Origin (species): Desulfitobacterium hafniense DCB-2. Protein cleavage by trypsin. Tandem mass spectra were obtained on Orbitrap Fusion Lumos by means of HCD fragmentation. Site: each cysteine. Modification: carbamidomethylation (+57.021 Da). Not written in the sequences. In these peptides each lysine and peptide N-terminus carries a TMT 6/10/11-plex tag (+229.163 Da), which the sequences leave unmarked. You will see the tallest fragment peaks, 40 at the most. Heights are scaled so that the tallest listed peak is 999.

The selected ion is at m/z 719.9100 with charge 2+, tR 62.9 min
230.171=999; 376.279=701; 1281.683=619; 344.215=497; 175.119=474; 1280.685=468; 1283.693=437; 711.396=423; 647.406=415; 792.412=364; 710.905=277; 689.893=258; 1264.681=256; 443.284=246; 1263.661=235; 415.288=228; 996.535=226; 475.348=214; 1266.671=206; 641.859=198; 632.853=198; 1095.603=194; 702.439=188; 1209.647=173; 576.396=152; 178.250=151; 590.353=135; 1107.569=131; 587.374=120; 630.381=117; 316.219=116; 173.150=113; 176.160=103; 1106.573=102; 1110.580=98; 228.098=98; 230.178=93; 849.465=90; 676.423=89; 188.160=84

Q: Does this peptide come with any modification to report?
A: No reportable modification.

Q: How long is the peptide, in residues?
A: 8 residues long.

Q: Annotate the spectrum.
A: y1 175.119 | tag ion 230.171 | a1 316.219 | b1 344.215 | a2 415.288 | b2 443.284 | b3 590.353 | y3-NH3 630.381 | b7(2+) 632.853 | y3 647.406 | precursor-H2O(2+) 710.905 | precursor-NH3(2+) 711.396 | b5 792.412 | y5 849.465 | y6 996.535 | y7 1095.603

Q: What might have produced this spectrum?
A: NVFSDKDR
Confidence: confident
Alternatives: none

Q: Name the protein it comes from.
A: Rubrerythrin (Dhaf_2304, B8FTA1), residues 70 to 77.